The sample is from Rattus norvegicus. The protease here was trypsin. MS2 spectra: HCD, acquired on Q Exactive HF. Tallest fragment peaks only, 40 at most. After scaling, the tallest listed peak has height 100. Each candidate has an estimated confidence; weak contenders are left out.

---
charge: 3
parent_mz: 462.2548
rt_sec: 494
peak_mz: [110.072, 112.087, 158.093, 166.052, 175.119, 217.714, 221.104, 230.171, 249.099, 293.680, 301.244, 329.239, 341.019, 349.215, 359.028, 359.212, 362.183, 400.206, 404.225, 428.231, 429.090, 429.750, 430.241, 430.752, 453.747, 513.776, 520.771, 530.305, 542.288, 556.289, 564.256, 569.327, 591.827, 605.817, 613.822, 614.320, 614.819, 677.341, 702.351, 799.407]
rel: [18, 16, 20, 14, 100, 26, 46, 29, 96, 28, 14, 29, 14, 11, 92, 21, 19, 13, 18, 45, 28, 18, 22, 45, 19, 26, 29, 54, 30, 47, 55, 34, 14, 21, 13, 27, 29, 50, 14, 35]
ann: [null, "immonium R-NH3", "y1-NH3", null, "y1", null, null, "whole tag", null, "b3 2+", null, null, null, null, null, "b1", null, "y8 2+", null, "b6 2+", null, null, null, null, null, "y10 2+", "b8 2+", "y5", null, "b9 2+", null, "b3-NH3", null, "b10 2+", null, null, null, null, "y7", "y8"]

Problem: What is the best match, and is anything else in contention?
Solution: [TMT6plex]-EARPGN[Deamidated]GQAVR
Match confidence: secure
Next best: -

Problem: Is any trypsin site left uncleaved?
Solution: Zero.

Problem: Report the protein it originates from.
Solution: Putative protein-lysine deacylase ABHD14B (Abhd14b, Q6DGG1), residues 22 to 32.

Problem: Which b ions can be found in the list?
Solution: b1, b3, b6, b8, b9 and b10.